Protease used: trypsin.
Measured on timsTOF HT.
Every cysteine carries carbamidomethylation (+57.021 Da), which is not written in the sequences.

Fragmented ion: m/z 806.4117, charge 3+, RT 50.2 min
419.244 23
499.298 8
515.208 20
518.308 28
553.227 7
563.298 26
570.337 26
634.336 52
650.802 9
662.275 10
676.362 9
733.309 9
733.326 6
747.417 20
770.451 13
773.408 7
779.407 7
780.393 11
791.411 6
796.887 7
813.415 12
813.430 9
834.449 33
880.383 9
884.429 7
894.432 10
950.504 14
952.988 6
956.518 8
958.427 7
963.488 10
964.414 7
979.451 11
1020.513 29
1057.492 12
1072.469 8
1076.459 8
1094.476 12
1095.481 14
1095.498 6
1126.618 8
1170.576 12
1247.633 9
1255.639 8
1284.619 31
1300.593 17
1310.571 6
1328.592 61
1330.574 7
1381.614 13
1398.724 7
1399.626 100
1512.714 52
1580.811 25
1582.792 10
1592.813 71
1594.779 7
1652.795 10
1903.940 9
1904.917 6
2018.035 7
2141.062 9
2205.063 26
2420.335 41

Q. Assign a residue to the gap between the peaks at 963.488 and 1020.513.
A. The separation is 57.025, consistent with glycine (G) at residue mass 57.021.

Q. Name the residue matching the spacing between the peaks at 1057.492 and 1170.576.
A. The observed gap, 113.084, agrees with the residue mass of leucine or isoleucine (L/I), 113.084.

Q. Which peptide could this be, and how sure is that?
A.
1. IVTAEEHNYLGGLGESIAGM(+15.99)LAR | near certain, 99%

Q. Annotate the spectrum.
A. 634.336 [y6], 834.449 [y8], 1284.619 [b12], 1020.513 [y10], 570.337 [y6-CH4SO], 563.298 [y5], 2205.063 [y21], 747.417 [y7], 770.451 [y8-CH4SO], 1170.576 [b10], 1057.492 [b9], 780.393 [b7], 1652.795 [b16-H2O], 963.488 [y9], 894.432 [b8], 2141.062 [y21-CH4SO], 1903.940 [y18], 1247.633 [y13], 499.298 [y5-CH4SO], 956.518 [y10-CH4SO], 1126.618 [y12-CH4SO]

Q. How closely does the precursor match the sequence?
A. m/z calculated: 806.4092. Resulting error: +3.1 ppm.

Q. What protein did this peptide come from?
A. Transketolase family protein (D1632_15335, A0A3M7L853), residues 248 to 270.

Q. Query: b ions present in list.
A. b7, b8, b9, b10 and b12.

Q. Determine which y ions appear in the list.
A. y5, y6, y7, y8, y9, y10, y13, y18 and y21.